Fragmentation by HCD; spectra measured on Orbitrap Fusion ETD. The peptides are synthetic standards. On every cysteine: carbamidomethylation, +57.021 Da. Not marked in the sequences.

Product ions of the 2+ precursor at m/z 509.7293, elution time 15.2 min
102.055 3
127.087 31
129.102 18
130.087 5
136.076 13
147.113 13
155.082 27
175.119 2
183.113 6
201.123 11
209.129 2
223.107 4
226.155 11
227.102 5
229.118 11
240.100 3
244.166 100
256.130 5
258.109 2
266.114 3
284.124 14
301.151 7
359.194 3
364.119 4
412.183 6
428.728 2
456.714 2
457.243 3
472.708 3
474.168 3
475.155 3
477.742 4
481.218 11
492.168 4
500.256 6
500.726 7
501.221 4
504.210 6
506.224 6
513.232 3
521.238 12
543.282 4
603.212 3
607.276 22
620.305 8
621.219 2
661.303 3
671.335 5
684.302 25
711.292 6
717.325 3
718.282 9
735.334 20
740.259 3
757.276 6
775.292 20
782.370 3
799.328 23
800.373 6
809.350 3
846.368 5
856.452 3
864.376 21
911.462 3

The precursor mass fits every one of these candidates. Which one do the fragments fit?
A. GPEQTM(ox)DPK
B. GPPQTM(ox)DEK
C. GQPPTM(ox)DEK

A fits best.

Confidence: high
Fragment matches: 102.055 is imm(E), 127.087 is a2, 129.102 is y1-H2O, 130.087 is y1-NH3, 147.113 is y1, 155.082 is b2, 226.155 is y2-H2O, 227.102 is int PE, 240.100 is int EQ-H2O, 244.166 is y2, 256.130 is a3, 258.109 is int EQ, 266.114 is b3-H2O, 284.124 is b3, 359.194 is y3, 364.119 is int TM(ox)D, 412.183 is b4, 472.708 is y8-NH3^2, 481.218 is y8^2, 492.168 is int QTM(ox)D, 500.726 is prec-H2O^2, 501.221 is prec-NH3^2, 506.224 is y4, 513.232 is b5, 543.282 is y5-CH4SO, 607.276 is y5, 671.335 is y6-CH4SO, 711.292 is b7-CH4SO, 717.325 is y6-H2O, 735.334 is y6, 757.276 is b7-H2O, 775.292 is b7, 800.373 is y7-CH4SO, 846.368 is y7-H2O, 864.376 is y7